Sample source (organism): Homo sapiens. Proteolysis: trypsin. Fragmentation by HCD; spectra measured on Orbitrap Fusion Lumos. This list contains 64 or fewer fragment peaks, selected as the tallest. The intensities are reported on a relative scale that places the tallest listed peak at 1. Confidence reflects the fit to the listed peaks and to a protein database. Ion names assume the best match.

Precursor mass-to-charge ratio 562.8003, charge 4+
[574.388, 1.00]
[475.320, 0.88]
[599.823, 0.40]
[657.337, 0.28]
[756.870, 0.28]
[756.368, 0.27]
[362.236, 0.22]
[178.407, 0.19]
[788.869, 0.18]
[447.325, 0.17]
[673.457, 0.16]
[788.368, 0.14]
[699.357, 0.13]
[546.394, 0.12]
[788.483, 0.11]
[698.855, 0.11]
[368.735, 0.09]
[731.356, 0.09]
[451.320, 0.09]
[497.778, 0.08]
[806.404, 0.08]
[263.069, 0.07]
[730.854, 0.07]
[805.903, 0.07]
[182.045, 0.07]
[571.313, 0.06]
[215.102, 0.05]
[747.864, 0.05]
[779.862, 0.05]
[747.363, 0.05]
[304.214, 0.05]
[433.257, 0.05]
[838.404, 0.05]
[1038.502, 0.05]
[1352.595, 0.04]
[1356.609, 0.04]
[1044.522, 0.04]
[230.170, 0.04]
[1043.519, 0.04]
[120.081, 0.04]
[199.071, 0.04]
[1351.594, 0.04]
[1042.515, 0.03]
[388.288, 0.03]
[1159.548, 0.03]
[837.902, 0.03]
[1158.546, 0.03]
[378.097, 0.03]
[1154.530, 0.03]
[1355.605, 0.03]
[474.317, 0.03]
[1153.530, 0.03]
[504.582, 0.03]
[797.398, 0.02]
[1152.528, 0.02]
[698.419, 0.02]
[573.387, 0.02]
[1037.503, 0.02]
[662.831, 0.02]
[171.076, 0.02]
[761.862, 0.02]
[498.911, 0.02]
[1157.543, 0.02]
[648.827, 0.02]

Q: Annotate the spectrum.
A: 120.081 is immonium F; 215.102 is internal VD; 263.069 is internal DM[+15.9949]; 304.214 is y2^2; 362.236 is b1; 368.735 is y3^2; 378.097 is internal DM[+15.9949]D; 433.257 is y4^2; 447.325 is a2; 451.320 is y1; 475.320 is b2; 497.778 is y5^2; 546.394 is a3; 571.313 is y6^2; 574.388 is b3; 599.823 is y7^2; 648.827 is y8-NH3^2; 657.337 is y8^2; 673.457 is b4; 698.855 is y9-CH4SO^2; 699.357 is y9-CH4SO^2 iso1; 730.854 is y9^2; 731.356 is y9^2 iso1; 756.368 is y10-CH4SO^2; 756.870 is y10-CH4SO^2 iso1; 779.862 is y10-NH3^2; 788.368 is y10^2; 788.483 is b5; 788.869 is y10^2 iso1; 805.903 is y11-CH4SO^2; 806.404 is y11-CH4SO^2 iso1; 837.902 is y11^2; 838.404 is y11^2 iso1

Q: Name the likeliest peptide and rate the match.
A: {"[+304.2071]-GLVVDM[+15.9949]DGFEEERK[+304.2071]": "99%"}

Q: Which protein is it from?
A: Alanine--tRNA ligase, cytoplasmic (AARS1, P49588), residues 433 to 446.

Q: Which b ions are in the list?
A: b1, b2, b3, b4 and b5.

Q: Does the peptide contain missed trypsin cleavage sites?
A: Cleavage was missed after R13, for a total of 1.